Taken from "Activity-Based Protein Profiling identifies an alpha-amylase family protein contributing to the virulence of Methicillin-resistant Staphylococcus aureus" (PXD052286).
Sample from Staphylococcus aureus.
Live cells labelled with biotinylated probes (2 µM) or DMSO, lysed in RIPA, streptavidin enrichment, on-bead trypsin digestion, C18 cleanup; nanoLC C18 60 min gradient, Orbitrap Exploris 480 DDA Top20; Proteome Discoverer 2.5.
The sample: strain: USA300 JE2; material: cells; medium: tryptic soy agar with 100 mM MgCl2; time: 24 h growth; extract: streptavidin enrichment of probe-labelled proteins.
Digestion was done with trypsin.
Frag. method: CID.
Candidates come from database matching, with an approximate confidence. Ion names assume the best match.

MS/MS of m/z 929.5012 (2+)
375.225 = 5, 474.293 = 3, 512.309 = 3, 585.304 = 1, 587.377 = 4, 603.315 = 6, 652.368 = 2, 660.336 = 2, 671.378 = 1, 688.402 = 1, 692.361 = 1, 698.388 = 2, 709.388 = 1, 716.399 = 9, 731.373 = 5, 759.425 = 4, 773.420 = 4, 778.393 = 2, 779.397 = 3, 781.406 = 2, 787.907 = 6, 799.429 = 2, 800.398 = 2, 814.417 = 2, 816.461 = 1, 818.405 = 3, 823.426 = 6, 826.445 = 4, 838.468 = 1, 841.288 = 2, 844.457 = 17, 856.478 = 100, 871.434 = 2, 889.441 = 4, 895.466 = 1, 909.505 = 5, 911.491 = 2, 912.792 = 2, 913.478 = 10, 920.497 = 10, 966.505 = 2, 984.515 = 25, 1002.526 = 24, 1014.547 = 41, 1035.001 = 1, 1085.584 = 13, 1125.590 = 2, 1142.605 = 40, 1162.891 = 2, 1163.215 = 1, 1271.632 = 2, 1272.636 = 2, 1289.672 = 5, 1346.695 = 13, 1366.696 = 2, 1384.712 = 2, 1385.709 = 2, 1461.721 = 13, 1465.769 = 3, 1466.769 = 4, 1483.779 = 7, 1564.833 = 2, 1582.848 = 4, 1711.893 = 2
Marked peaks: 375.225 is y3+, 474.293 is y4+, 587.377 is y5+, 759.425 is y7+, 856.478 is y8+, 1014.547 is y10+, 1085.584 is y11+, 1142.605 is y12+, 1289.672 is y13+, 1346.695 is y14+, 1461.721 is y15+, 787.907 is y16++, 823.426 is y17++, 512.309 is b5+, 716.399 is b7+, 773.420 is b8+, 844.457 is b9+, 1002.526 is b11+, 1271.632 is b14+, 1384.712 is b15+, 1483.779 is b16+, 1582.848 is b17+, 1711.893 is b18+, 838.468 is y8-H2O+, 909.505 is y9-H2O+, 1125.590 is y12-NH3+, 779.397 is y16-NH3++, 814.417 is y17-H2O++, 698.388 is b7-H2O+, 826.445 is b9-H2O+, 913.478 is b10-H2O+, 984.515 is b11-H2O+, 1366.696 is b15-H2O+, 1465.769 is b16-H2O+, 1564.833 is b17-H2O+, 688.402 is a7+, 816.461 is a9+, 920.497 is precursor-H2O++, 1272.636 is b14+ M+1, 1385.709 is b15+ M+1, 1466.769 is b16-H2O+ M+1
Candidates, best first: {"VIAIDGFGASAPGDLVVEK": 0.99}
PTMs: none
Chemical formula: C84H136N20O27
Share of listed intensity explained: 89%
Order taken from the database: V1-I2, S10-A11, G13-D14